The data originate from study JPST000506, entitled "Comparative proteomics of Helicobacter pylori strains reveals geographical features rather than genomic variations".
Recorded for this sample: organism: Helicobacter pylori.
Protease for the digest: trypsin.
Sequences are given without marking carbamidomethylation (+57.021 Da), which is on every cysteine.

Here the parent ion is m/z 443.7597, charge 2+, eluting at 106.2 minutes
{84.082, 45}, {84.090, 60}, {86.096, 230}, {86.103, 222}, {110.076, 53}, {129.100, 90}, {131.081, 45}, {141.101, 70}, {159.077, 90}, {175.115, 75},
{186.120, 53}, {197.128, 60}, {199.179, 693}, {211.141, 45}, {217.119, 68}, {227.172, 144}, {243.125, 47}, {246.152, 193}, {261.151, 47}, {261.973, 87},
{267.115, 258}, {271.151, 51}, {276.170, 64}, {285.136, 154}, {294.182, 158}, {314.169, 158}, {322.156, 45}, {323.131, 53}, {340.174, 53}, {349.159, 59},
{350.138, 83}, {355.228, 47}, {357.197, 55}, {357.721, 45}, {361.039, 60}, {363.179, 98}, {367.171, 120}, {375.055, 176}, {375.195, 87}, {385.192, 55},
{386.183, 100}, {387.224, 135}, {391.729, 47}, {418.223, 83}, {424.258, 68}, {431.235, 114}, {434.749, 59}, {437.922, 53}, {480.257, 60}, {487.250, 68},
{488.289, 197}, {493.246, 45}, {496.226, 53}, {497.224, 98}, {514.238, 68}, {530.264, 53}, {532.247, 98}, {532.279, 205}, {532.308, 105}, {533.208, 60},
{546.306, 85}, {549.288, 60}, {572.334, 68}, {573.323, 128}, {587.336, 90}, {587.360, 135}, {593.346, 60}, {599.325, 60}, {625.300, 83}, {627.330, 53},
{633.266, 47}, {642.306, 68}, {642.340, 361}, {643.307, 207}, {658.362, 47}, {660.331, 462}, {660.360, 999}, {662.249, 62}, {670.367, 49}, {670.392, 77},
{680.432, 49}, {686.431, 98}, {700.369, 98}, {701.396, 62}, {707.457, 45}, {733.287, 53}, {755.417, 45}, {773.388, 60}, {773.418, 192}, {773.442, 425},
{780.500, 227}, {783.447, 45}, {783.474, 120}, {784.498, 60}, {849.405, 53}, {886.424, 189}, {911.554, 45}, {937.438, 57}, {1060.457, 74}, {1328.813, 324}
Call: IIQTHFK (0.90)
Molecular formula: C42H67N11O10
Error: -2.7 ppm
Matched intensity: 30%
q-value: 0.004
Precursor neutral mass: 885.505 Da
Order taken from the database: F6-K7
Assignments: immonium L/I = 86.096, y1-H2O = 129.100, a2 = 199.179, b2 = 227.172, y2-H2O = 276.170, y2 = 294.182, QTH-H2O internal = 349.159, b3 = 355.228, QTH internal = 367.171, THF internal = 386.183, y6^2 = 387.224, y3 = 431.235, p-H2O^2 = 434.749, IQTH internal = 480.257, QTHF internal = 514.238, y4 = 532.279, b5 = 593.346, y5-H2O = 642.340, y5-NH3 = 643.307, y6-H2O = 755.417, y6 = 773.442